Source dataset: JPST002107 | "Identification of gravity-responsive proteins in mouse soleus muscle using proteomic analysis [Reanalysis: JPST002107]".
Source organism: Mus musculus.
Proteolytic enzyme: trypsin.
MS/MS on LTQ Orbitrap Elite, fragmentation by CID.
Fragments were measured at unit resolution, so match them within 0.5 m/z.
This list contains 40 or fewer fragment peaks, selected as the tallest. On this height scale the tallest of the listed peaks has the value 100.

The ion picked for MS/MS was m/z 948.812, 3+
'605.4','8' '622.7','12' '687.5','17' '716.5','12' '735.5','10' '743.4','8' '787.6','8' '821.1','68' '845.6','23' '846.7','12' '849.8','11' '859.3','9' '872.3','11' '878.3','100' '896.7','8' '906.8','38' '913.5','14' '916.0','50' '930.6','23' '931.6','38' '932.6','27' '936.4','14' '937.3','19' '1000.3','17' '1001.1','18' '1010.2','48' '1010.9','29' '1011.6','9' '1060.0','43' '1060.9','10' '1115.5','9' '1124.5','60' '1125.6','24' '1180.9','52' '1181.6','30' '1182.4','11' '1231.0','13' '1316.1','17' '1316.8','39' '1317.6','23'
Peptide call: VLGDVIEVHGK[Carboxymethyl]HEERQDEHGFISR
ID confidence: 35%
Fragment matches: 878.3 is y22(3+), 1124.5 is y18(2+), 1180.9 is y19(2+), 916.0 is y23(3+), 1010.2 is y16(2+), 1060.0 is y17(2+), 1316.8 is y22(2+), 845.6 is y7, 687.5 is y11(2+), 913.5 is y14(2+), 1231.0 is y20(2+), 716.5 is y6, 846.7 is y7 M+1, 859.3 is y21(3+)